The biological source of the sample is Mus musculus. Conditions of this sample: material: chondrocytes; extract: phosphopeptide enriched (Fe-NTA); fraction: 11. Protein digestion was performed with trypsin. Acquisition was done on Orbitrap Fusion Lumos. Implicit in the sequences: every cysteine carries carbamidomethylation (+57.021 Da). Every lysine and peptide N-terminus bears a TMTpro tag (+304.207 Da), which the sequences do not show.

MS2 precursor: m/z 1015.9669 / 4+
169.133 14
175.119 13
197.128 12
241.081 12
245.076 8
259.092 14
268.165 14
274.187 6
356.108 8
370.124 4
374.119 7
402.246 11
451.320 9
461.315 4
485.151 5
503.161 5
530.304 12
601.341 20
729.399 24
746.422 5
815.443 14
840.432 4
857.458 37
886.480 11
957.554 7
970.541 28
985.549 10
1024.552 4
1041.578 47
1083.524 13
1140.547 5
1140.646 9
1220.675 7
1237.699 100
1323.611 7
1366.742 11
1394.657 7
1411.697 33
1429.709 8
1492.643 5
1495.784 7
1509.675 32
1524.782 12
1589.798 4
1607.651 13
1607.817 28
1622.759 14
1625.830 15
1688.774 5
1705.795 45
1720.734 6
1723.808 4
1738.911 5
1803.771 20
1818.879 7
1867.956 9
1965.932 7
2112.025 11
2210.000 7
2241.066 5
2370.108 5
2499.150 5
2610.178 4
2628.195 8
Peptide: RGNNS(+79.97)AVGS(+79.97)NADLTIEEDEEEEPVALQQAQQVR
Conf.: 0.99
Precursor error: +0.0 ppm
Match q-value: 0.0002
Neutral mass: 4059.838 Da
Stretches of unproven order: G2-N4, S5-V7, S9-D12, T14-E20
Peak annotations: y1 175.119 | y2 274.187 | y3 402.246 | y4 530.304 | y5 601.341 | y6 729.399 | y7 857.458 | y8 970.541 | y9 1041.578 | y10 1140.646 | y11 1237.699 | y12 1366.742 | y13 1495.784 | b1 461.315 | b4 746.422 | b7 1083.524 | b8 1140.547 | b12 1607.651 | b13 1720.734 | y7-NH3 840.432 | y9-NH3 1024.552 | y11-NH3 1220.675 | b5-H3PO4 815.443 | b6-H3PO4 886.480 | b7-H3PO4 985.549 | b10-H3PO4 1323.611 | b11-H3PO4 1394.657 | b12-H3PO4 1509.675 | b13-H3PO4 1622.759 | b14-H3PO4 1723.808 | b14-H2O 1803.771 | b16-H3PO4 1965.932 | b18-H3PO4 2210.000 | int. PV-CO 169.133 | int. PV 197.128 | int. EE-H2O 241.081 | int. ED 245.076 | int. EE 259.092 | int. PVA 268.165 | int. EED-H2O 356.108 | int. EED 374.119 | int. EEDE 503.161